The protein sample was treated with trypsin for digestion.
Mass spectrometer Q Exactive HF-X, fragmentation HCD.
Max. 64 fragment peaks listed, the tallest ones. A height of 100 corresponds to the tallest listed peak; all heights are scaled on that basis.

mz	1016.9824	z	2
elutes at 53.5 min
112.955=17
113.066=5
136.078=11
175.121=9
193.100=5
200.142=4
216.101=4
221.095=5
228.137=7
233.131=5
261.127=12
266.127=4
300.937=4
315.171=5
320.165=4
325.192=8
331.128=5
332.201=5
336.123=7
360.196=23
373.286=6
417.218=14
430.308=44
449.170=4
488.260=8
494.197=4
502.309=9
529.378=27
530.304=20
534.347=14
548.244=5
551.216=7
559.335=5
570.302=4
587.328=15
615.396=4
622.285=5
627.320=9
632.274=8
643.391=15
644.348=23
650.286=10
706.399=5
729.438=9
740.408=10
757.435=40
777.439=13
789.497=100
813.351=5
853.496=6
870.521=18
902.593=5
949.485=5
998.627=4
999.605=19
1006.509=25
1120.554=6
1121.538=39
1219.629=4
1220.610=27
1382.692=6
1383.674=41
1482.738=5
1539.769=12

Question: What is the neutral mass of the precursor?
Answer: Multiplying (m/z − 1.00728) by 2 gives a neutral mass of 2031.950 Da.

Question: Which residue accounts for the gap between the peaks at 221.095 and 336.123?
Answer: The interval measures 115.028 and matches aspartate (D), residue mass 115.027.

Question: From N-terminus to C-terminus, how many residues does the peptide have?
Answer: 20 residues in total.

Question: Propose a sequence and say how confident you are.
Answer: GYDSAGVYVN(deam)GGDAGDFLVR
Conf.: very high

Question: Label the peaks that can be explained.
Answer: 175.121 y1 +R | 534.347 y4 +FLV | 706.399 y6 +GD | 777.439 y7 +A | 949.485 y9 +GD | 1006.509 y10 +G | 1121.538 y11 +N(deam) | 1220.610 y12 +V | 1383.674 y13 +Y | 1482.738 y14 +V | 1539.769 y15 +G | 221.095 b2 +GY | 336.123 b3 +D | 494.197 b5 +SA | 551.216 b6 +G | 650.286 b7 +V | 813.351 b8 +Y | 632.274 b7-H2O | 193.100 a2 | 216.101 int SAG | 228.137 int AGV | 315.171 int SAGV | 320.165 int GVY | 331.128 int DSAG | 136.078 imm Y

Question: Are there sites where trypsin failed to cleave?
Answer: None present.

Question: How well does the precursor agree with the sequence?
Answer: m/z calculated: 1016.9660. Resulting error: +16.1 ppm.